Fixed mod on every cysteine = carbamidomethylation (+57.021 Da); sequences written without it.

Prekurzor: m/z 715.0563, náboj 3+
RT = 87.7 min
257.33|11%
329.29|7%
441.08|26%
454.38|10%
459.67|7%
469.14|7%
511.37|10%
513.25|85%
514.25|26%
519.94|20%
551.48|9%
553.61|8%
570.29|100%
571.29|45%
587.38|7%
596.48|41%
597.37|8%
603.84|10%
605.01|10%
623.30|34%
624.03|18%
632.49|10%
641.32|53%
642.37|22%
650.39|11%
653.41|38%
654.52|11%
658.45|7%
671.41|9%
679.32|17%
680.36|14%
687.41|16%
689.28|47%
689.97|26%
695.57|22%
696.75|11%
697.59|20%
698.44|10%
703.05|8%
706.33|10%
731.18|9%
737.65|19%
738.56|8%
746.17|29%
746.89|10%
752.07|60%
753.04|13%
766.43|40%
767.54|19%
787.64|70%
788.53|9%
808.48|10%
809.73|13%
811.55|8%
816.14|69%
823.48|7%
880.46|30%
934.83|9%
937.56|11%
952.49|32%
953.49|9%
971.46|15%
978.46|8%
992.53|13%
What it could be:
- GLP(ox)GIAGALGEP(ox)GPLGIAGPP(ox)GAR [35%]
Neutral mass: 2142.147 Da
Peak labels:
| m/z | ion |
|---|---|
| 257.33 | y5++ |
| 511.37 | y11++ |
| 513.25 | y5 |
| 514.25 | y5 isotope |
| 570.29 | y6 |
| 571.29 | y6 isotope |
| 587.38 | y13-H2O++ |
| 596.48 | y13++ |
| 623.30 | y7-H2O |
| 641.32 | y7 |
| 642.37 | y7 isotope |
| 653.41 | b8 |
| 654.52 | b8 isotope |
| 689.28 | y15++ |
| 695.57 | b16++ |
| 746.17 | y16++ |
| 752.07 | b17++ |
| 766.43 | b9 |
| 767.54 | b9 isotope |
| 787.64 | b18++ |
| 811.55 | y9 |
| 816.14 | b19++ |
| 823.48 | b10 |
| 952.49 | b11 |
| 953.49 | b11 isotope |

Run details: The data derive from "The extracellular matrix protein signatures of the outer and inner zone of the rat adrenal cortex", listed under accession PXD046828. Source species: Rattus norvegicus. Experimental condition: strain: Sprague-Dawley; extract: decellularized extracellular matrix; sex: female. The digest was prepared with trypsin. Acquisition details: instrument LTQ Orbitrap Velos, fragmentation CID. Low-resolution MS/MS; allow 0.5 m/z on fragment masses.